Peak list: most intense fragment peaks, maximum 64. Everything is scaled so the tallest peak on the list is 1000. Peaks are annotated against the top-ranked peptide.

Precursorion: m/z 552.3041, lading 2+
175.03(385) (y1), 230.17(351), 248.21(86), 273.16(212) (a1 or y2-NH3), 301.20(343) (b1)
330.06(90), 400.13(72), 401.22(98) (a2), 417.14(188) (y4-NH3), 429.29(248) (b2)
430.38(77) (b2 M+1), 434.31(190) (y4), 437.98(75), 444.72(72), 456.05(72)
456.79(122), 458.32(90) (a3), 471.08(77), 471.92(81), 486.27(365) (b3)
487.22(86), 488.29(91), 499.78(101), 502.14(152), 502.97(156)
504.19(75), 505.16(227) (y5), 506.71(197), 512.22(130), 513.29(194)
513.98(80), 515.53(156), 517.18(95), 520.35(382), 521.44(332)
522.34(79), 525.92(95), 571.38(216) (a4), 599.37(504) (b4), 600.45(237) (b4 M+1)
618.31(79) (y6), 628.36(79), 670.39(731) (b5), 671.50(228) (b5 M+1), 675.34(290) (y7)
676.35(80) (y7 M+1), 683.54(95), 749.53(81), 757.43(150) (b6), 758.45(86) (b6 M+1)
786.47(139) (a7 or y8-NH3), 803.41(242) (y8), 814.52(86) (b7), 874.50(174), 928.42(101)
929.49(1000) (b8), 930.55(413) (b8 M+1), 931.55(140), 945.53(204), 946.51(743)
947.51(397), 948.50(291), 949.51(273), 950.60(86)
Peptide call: (+229.16)-AQGLASGDR (confidence 0.99)
PTMs: a TMT 6/10/11-plex tag on the N-terminus; Elemental formula: C42[13C]4H79N14[15N]O16; Share of listed intensity explained: 53%; Bond coverage: 8 of 8; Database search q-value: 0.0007; Neutral mass: 1102.594 Da; Residues the ladder does not order: none

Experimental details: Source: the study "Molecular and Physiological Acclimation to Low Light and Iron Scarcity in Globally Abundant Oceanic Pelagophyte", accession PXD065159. The specimen is from Pelagomonas calceolata. Conditions of this sample: strain: CCMP1756; material: cells; medium: Aquil synthetic seawater; mixed conditions: iron replete, deplete and resupply at high and low light, day and night, plus pooled reference; fraction: 3. Protein cleavage by trypsin. Acquisition details: instrument LTQ Orbitrap Velos, fragmentation CID. Fragment masses are of low resolution, good to about 0.5 m/z.